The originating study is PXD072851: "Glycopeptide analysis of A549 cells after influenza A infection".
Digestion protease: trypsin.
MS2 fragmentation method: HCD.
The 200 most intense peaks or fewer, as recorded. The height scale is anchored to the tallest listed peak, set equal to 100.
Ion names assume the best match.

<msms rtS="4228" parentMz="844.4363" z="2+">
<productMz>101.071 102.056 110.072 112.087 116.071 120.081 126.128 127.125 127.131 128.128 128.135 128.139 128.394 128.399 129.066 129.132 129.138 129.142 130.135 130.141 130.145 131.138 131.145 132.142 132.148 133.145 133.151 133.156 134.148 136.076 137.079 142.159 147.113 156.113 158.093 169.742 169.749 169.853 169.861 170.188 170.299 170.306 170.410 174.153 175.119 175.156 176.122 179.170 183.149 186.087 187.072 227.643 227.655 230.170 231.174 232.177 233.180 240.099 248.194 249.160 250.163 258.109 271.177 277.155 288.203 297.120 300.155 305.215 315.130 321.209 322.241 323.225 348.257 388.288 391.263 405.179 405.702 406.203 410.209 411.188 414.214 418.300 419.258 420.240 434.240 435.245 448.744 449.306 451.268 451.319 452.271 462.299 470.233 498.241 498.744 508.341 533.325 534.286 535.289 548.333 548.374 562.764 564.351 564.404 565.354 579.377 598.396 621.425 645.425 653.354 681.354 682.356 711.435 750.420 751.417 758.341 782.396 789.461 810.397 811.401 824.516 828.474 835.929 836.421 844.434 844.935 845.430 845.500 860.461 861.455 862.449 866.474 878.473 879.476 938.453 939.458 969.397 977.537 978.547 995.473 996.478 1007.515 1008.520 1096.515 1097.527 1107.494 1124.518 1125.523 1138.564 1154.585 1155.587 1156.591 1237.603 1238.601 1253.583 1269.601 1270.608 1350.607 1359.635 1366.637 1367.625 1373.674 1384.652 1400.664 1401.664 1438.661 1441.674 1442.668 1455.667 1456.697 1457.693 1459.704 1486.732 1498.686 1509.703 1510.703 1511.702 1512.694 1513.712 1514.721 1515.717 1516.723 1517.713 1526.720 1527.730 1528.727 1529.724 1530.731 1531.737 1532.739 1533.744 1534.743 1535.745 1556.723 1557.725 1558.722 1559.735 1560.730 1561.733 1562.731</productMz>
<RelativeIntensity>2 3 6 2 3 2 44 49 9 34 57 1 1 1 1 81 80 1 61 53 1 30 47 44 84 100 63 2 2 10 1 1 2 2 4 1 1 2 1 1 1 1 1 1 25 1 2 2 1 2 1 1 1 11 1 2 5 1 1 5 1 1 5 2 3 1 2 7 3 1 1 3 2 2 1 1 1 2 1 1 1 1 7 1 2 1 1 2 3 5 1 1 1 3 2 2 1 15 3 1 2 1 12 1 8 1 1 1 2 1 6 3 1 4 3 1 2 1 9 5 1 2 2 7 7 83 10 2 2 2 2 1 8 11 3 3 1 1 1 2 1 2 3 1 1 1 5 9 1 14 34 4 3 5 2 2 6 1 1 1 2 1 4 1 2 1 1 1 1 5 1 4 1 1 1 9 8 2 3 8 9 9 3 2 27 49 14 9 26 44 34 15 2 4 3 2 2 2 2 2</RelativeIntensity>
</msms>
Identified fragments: 101.071 [immonium Q], 102.056 [immonium E], 112.087 [immonium R-NH3], 120.081 [immonium F], 126.128 [reporter], 127.125 [reporter], 127.131 [reporter], 128.128 [reporter], 128.135 [reporter], 128.139 [reporter], 129.132 [reporter], 129.138 [reporter], 129.142 [reporter], 130.135 [reporter], 130.141 [reporter], 130.145 [reporter], 131.138 [reporter], 131.145 [reporter], 132.142 [reporter], 132.148 [reporter], 133.145 [reporter], 133.151 [reporter], 133.156 [reporter], 134.148 [reporter], 136.076 [immonium Y], 137.079 [immonium Y iso1], 158.093 [y1-NH3], 175.119 [y1], 176.122 [y1 iso1], 271.177 [y2-NH3], 288.203 [y2], 297.120 [internal EQG-H2O], 300.155 [internal GEL], 305.215 [intact tag], 315.130 [internal EQG], 391.263 [a1], 405.179 [internal FEQ], 419.258 [b1], 434.240 [y3-NH3], 435.245 [y3-NH3 iso1], 451.268 [y3], 452.271 [y3 iso1], 534.286 [b2], 535.289 [b2 iso1], 564.351 [y4], 565.354 [y4 iso1], 653.354 [a3], 681.354 [b3], 682.356 [b3 iso1], 750.420 [y6], 751.417 [y6 iso1], 782.396 [a4], 810.397 [b4], 811.401 [b4 iso1], 835.929 [precursor-NH3++], 844.434 [precursor++], 860.461 [y7-H2O], 861.455 [y7-NH3], 878.473 [y7], 938.453 [b5], 939.458 [b5 iso1], 995.473 [b6], 996.478 [b6 iso1], 1007.515 [y8], 1107.494 [b7-NH3], 1124.518 [b7], 1154.585 [y9], 1237.603 [b8], 1238.601 [b8 iso1], 1269.601 [y10], 1400.664 [b9]
First choice: [+304.2071]-NDFEQGELYLR
ID confidence: 99%
Close rivals: none
Modified residues: a TMTpro tag on the N-terminus; Molecular formula: C69[13C]7H115N17[15N]2O24; Calculated monoisotopic mass: 1686.8538 Da; Precursor mass error: +2.5 ppm; Bonds covered: 10 of 10; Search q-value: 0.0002; Protein's organism: Homo sapiens; Observed mass: 1686.858 Da; Order taken from the database: none